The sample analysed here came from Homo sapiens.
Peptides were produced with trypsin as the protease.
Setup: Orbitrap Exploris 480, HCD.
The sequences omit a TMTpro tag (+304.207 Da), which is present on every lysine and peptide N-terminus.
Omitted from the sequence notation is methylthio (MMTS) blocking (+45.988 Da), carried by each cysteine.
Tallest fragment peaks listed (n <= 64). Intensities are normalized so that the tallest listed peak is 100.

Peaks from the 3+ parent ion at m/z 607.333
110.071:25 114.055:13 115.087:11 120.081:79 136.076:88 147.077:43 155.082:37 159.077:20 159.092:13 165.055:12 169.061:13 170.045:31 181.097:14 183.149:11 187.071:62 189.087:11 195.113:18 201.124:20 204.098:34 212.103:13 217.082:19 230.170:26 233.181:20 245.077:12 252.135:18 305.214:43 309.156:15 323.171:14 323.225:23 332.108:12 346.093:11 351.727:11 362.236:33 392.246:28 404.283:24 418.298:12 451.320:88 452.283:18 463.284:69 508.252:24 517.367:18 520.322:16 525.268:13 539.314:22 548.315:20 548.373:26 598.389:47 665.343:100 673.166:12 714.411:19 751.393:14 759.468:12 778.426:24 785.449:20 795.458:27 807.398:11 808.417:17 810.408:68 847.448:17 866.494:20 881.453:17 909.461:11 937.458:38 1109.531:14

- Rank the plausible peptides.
  SASDLSEDLFK, 99%

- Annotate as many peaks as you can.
  imm(F) = 120.081, intact tag = 305.214, int SED = 332.108, b1 = 392.246, y1 = 451.320, b2 = 463.284, y2 = 598.389, b4 = 665.343, b5 = 778.426, b6-18 = 847.448, b8 = 1109.531

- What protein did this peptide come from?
  RNA polymerase-associated protein RTF1 homolog (RTF1, Q92541), residues 650 to 660.